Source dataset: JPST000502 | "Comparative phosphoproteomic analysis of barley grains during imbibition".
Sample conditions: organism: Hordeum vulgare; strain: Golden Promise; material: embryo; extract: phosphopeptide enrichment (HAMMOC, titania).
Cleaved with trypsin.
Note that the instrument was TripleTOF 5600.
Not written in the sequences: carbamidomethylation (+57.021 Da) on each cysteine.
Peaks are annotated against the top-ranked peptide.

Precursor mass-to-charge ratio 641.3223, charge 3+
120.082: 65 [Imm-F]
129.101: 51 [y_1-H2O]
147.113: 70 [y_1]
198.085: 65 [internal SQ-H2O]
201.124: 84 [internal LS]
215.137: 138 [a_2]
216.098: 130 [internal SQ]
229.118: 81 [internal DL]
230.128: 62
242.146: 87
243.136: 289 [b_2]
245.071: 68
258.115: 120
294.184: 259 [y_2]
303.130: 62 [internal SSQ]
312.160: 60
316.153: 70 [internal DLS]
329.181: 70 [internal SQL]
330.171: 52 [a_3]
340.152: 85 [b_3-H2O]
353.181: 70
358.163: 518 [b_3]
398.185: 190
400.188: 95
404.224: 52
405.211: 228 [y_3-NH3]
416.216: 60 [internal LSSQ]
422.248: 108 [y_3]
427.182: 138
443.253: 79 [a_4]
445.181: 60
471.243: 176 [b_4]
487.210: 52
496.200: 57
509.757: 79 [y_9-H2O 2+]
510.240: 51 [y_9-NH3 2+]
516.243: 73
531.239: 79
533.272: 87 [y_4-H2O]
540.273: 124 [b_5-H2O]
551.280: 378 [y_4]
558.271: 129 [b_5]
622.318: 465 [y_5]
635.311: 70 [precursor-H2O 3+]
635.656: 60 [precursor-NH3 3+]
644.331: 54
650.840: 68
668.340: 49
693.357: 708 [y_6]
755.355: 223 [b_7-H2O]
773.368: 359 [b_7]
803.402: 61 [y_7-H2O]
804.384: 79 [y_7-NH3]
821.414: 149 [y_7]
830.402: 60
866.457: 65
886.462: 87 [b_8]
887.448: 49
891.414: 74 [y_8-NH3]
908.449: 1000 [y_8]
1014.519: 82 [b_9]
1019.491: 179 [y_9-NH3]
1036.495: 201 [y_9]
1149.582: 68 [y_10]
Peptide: IEDLSSQLQSQAAEQFK
Conf.: 0.99
Precursor error: +1.1 ppm
Explained intensity: 82%
Backbone bonds with an ion: 14 of 16
Observed mass: 1920.945 Da
Residues whose order the peaks leave open: I1-E2, S6-Q7